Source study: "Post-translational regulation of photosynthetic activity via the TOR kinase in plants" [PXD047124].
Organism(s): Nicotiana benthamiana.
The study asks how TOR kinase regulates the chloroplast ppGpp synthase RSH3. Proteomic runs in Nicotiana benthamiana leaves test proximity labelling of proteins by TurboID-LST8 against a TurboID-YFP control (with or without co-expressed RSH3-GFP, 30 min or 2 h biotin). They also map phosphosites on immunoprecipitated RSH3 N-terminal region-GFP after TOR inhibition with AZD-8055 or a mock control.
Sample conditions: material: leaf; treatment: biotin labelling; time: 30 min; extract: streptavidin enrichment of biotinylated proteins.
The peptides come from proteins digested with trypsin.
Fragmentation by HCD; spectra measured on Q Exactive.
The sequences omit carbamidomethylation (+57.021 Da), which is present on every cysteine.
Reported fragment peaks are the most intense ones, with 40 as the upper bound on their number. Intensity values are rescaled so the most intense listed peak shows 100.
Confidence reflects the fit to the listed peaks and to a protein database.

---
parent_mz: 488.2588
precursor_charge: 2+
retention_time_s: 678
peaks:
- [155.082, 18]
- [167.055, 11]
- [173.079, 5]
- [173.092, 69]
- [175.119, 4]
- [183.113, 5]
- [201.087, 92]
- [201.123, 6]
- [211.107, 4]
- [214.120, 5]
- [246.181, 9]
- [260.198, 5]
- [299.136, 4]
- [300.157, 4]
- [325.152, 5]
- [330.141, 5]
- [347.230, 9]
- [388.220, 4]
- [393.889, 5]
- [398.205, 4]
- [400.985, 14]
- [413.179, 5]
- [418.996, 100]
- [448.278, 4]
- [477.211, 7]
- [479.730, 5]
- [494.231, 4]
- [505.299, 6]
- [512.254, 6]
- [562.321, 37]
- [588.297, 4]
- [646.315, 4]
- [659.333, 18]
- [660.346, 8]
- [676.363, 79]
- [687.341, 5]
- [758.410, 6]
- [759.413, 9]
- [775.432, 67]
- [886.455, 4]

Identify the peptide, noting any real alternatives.
AEVNGGTTVK - 99%

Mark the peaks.
173.092 a(2), 183.113 int. TV-H2O, 201.087 b(2), 201.123 int. TV, 214.120 int. VN, 246.181 y(2), 300.157 b(3), 330.141 int. NGGT, 347.230 y(3), 388.220 y(8)²⁺, 448.278 y(4), 505.299 y(5), 562.321 y(6), 659.333 y(7)-NH3, 676.363 y(7), 758.410 y(8)-NH3, 775.432 y(8)

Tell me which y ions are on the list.
y2, y3, y4, y5, y6, y7 and y8.

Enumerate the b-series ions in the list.
b2 and b3.

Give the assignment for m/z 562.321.
That's y(6) at m/z 562.321, in other words the last 6 residues (GGTTVK), charge 1+.

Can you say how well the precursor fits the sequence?
Theoretical m/z = 488.2589, thus error = -0.2 ppm.